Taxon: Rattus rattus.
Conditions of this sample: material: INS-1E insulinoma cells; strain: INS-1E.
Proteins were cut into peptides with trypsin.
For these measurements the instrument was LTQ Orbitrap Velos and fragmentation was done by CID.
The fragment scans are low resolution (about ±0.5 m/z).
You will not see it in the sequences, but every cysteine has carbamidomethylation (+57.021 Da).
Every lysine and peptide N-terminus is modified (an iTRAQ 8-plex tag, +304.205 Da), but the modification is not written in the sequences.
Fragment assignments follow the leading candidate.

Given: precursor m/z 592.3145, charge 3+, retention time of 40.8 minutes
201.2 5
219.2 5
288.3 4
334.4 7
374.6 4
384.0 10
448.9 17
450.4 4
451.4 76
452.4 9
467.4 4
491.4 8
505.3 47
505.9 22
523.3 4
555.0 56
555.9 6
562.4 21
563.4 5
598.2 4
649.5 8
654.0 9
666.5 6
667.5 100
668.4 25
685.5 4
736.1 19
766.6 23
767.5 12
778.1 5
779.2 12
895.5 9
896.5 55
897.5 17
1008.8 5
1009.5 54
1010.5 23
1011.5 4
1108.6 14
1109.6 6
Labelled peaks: 451.4 y1 | 667.5 y3 | 334.4 y3 2+ | 766.6 y4 | 384.0 y4 2+ | 1008.8 y6 | 523.3 b2 | 896.5 b5 | 448.9 b5 2+ | 1009.5 b6 | 1108.6 b7 | 555.0 b7 2+ | 562.4 y2-H2O | 649.5 y3-H2O | 654.0 b9-H2O 2+ | 505.3 b6 2+ or y6 2+ | 452.4 y1 iso1 | 668.4 y3 iso1 | 897.5 b5 iso1 | 1010.5 b6 iso1 | 1109.6 b7 iso1
Candidate: AM[+15.9949]DEEIVSEK, very strong
Calculated mass: 1773.9280 Da | Precursor mass error: -3.6 ppm | Cleavages seen: 6 of 9